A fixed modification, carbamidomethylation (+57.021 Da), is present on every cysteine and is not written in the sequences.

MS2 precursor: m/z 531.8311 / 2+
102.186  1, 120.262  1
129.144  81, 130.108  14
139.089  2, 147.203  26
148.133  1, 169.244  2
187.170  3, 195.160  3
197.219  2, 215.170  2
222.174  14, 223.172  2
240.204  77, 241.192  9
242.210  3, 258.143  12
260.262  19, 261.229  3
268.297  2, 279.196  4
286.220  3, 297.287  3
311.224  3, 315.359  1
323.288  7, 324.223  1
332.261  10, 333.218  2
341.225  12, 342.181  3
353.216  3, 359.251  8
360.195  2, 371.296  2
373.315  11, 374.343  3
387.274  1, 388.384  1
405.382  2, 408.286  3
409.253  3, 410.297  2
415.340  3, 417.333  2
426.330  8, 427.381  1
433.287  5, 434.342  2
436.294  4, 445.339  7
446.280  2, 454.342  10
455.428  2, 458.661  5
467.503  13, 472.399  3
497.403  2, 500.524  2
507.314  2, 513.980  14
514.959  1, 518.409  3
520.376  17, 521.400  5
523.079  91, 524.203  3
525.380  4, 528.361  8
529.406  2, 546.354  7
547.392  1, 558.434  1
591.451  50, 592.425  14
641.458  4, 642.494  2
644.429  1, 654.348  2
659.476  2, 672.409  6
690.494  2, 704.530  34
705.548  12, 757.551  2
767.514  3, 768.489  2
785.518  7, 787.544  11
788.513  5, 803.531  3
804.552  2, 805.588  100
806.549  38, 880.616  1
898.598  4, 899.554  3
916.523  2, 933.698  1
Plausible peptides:
1. EKTIAFLLK (confidence 60%)
Peak labels:
mz,ion
258.143,b2

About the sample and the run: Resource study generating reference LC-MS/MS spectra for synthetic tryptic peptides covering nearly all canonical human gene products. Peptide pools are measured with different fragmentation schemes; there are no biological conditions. Conditions of this sample: run type: standard. Fragmentation by HCD. Sample: chemically synthesised peptides.